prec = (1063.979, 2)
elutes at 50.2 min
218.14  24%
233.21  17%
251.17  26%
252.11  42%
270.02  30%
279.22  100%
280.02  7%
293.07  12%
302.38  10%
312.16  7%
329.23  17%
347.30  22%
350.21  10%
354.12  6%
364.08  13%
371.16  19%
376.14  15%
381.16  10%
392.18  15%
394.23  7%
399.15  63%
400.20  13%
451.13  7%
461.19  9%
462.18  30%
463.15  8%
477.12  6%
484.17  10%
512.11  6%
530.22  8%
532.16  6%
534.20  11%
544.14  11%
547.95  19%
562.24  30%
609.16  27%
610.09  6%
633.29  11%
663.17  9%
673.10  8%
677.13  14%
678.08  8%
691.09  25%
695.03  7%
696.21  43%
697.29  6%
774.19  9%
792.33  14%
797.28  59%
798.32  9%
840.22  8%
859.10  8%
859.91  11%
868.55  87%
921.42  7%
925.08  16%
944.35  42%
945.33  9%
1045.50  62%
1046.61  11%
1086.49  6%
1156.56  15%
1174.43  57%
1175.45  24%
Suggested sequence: YDIPTAEYETFTSFDEAK
Probability: 0.99
Matched intensity: 62%
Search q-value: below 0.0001
Taxon: Bacillus subtilis
Measured neutral mass: 2125.943 Da
Ions assigned: y2 (218.14) | a2 (251.17) | b2 (279.22) | y3-H2O (329.23) | y3 (347.30) | a3 (364.08) | b3 (392.18) | a4 (461.19) | y4 (462.18) | y4 13C (463.15) | a5 (562.24) | y5 (609.16) | y5 13C (610.09) | a6 (633.29) | y6 (696.21) | y6 13C (697.29) | y7 (797.28) | y7 13C (798.32) | y15++ (868.55) | y16++ (925.08) | y8 (944.35) | y8 13C (945.33) | y9 (1045.50) | y9 13C (1046.61) | y10-H2O (1156.56) | y10 (1174.43) | y10 13C (1175.45)

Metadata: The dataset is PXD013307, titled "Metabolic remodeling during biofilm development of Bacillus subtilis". The sample analysed here came from Bacillus subtilis subsp. subtilis NCIB 3610 = ATCC 6051 = DSM 10. The protein sample was treated with trypsin for digestion. The spectra were recorded with HCD fragmentation. Fragments were measured at unit resolution, so match them within 0.5 m/z.